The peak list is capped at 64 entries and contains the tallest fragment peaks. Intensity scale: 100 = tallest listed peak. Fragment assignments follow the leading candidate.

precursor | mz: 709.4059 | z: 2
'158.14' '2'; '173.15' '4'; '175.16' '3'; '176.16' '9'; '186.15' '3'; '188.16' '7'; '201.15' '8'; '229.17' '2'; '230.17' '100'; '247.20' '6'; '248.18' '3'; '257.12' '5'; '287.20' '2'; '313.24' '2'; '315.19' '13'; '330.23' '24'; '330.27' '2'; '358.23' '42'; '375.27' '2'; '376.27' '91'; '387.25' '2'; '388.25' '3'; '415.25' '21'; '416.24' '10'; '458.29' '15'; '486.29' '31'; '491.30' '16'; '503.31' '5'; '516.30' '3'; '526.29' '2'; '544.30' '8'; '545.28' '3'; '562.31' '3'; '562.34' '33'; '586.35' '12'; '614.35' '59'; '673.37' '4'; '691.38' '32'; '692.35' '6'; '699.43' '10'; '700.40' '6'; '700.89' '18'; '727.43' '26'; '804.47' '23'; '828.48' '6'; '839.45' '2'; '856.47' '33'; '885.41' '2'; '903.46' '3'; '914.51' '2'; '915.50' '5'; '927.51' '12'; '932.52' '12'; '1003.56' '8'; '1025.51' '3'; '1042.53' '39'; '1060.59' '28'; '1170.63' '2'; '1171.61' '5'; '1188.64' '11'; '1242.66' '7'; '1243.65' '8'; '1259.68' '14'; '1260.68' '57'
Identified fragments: 230.17 whole tag | 257.12 GAQ internal | 330.23 a1 | 358.23 b1 | 376.27 y1 | 387.25 a2 | 415.25 b2 | 458.29 a3 | 486.29 b3 | 491.30 y2 | 562.34 y3 | 586.35 a4 | 614.35 b4 | 673.37 y4-18 | 691.38 y4 | 699.43 a5 | 700.40 parent-18(2+) | 700.89 parent-17(2+) | 727.43 b5 | 804.47 y5 | 828.48 a6 | 839.45 b6-17 | 856.47 b6 | 914.51 y6-18 | 915.50 y6-17 | 927.51 b7 | 932.52 y6 | 1003.56 y7 | 1025.51 b8-17 | 1042.53 b8 | 1060.59 y8
Peptide candidates:
- (+229.16)-QGAQIEADK(+229.16) (0.99)
Calculated mass: 1416.7978 Da
Explained intensity: 77%
Bonds covered: 8 of 8
Neutral mass: 1416.797 Da

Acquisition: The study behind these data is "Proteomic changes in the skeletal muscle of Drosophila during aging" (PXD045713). The sample under study is from Drosophila melanogaster. Sample details: run type: fraction series; strain: w1118; material: thorax (skeletal muscle), male; mixed conditions: age 1 week and 8 weeks; fraction: 4. enzyme=trypsin. How were the spectra acquired? On Orbitrap Fusion, using HCD.